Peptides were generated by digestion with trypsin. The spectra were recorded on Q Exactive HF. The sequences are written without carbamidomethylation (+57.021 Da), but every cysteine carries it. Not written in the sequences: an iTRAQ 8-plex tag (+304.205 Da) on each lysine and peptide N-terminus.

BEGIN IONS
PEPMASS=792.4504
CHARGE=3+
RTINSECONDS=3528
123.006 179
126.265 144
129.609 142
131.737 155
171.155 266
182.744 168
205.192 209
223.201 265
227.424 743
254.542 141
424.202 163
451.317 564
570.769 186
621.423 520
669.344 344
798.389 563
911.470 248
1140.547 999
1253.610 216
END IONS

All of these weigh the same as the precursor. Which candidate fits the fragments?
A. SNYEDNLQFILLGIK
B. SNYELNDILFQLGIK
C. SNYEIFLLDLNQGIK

SNYELNDILFQLGIK, candidate B. How many b and y ions does each candidate match? 5 for A, 7 for B and 5 for C.

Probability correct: 0.99
Marked peaks: 451.32 y1, 621.42 y3, 669.34 b3, 798.39 b4, 911.47 b5, 1140.55 b7, 1253.61 b8